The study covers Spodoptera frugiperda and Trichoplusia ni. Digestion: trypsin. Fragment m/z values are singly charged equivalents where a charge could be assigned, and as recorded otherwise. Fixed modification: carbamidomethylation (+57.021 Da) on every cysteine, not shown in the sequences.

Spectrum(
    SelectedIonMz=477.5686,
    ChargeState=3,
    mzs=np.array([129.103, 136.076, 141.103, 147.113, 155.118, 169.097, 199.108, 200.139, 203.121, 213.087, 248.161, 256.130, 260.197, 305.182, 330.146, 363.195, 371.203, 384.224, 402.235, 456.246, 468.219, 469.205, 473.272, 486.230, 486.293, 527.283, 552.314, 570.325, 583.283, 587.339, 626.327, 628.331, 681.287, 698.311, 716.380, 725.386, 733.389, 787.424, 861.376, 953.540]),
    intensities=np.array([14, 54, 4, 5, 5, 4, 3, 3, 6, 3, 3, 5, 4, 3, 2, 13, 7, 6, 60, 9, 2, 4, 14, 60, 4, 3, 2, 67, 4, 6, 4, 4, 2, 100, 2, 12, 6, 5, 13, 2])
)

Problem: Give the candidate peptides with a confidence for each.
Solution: RVDDPDYPAPGTK
Estimated confidence: very high

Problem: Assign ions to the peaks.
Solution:
129.10 → y1-H2O
136.08 → imm Y
141.10 → internal-PA-CO
147.11 → y1
169.10 → internal-PA
213.09 → internal-DP
248.16 → y2
256.13 → internal-PGT
305.18 → y3
371.20 → b3
384.22 → y4-H2O
402.24 → y4
456.25 → y5-NH3
468.22 → b4-H2O
469.21 → b4-NH3
473.27 → y5
486.23 → b4
552.31 → y6-H2O
570.33 → y6
583.28 → b5
681.29 → b6-NH3
698.31 → b6
733.39 → y7
861.38 → b7

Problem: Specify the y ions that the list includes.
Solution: y1, y2, y3, y4, y5, y6 and y7.

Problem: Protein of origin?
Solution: Endoribonuclease Dicer (LOC113498214, A0A7E5W011, Trichoplusia ni), residues 1097 to 1109 (not unique: other genes encoding it, 1).